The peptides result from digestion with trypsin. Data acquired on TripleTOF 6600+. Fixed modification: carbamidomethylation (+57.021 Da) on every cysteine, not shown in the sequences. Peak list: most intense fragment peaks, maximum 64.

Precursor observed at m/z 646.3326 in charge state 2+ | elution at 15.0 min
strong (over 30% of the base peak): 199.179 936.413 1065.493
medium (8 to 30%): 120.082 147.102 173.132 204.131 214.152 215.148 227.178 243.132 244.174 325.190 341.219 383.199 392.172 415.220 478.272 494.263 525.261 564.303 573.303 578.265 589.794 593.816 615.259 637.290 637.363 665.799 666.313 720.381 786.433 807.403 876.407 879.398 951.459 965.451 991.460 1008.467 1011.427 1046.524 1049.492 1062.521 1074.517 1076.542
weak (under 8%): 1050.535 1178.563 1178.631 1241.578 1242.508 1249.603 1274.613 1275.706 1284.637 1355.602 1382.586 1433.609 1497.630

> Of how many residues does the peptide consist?
Residues: 15.

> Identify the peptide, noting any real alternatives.
LLGGGSSFSAGGPGK (almost certain)

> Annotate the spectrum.
120.082 immonium F; 199.179 a2; 204.131 y2; 227.178 b2; 341.219 b4; 573.303 y7; 589.794 y14++; 720.381 y8; 807.403 y9; 876.407 y10-H2O; 951.459 y11; 991.460 y12-NH3; 1008.467 y12; 1065.493 y13; 1178.563 y14

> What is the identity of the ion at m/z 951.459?
m/z 951.459 is y11: the last 11 residues (GSSFSAGGPGK), charge 1+.

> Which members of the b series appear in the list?
b2 and b4.

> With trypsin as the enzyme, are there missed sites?
None.